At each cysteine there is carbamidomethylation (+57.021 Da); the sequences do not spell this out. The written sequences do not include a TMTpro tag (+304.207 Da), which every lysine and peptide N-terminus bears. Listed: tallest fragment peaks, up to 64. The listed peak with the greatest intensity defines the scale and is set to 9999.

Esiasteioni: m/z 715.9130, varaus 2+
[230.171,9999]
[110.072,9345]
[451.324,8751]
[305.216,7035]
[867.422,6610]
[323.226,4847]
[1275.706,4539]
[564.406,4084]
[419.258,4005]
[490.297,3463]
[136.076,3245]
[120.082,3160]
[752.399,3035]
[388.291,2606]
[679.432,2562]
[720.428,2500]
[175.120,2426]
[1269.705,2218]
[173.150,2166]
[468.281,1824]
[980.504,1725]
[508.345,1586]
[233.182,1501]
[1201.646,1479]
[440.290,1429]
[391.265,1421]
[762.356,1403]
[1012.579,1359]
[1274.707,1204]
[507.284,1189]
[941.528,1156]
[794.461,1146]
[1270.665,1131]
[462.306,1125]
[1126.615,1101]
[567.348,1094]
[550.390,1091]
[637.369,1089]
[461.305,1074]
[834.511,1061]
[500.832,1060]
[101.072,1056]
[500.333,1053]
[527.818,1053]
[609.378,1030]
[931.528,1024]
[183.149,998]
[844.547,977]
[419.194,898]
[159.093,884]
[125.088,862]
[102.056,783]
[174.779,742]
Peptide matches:
- NAFDDLK (confidence 0.99)
Mods: only the fixed ones
Elemental formula: C52[13C]14H105N11[15N]4O19
Theoretical neutral mass: 1429.8062 Da
Share of listed intensity explained: 42%
Cleavages seen: 6 of 6
Protein match: Leucine-rich repeat-containing protein 4B (Lrrc4b, P0C192)
Precursor neutral mass: 1429.811 Da
Peaks accounted for:
m/z 120.082: immonium F
m/z 305.216: whole tag
m/z 391.265: a_1+
m/z 419.258: b_1+
m/z 451.324: y_1+
m/z 462.306: a_2+
m/z 490.297: b_2+
m/z 564.406: y_2+
m/z 609.378: a_3+
m/z 637.369: b_3+
m/z 679.432: y_3+
m/z 752.399: b_4+
m/z 794.461: y_4+
m/z 867.422: b_5+
m/z 941.528: y_5+
m/z 980.504: b_6+
m/z 1012.579: y_6+

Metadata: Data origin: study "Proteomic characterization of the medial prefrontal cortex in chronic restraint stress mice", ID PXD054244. The biological source of the sample is Mus musculus. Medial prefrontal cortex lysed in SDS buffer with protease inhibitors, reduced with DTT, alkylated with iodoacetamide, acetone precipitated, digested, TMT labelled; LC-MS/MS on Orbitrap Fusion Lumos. Digestion enzyme: trypsin. The mass spectrometer was Orbitrap Fusion Lumos.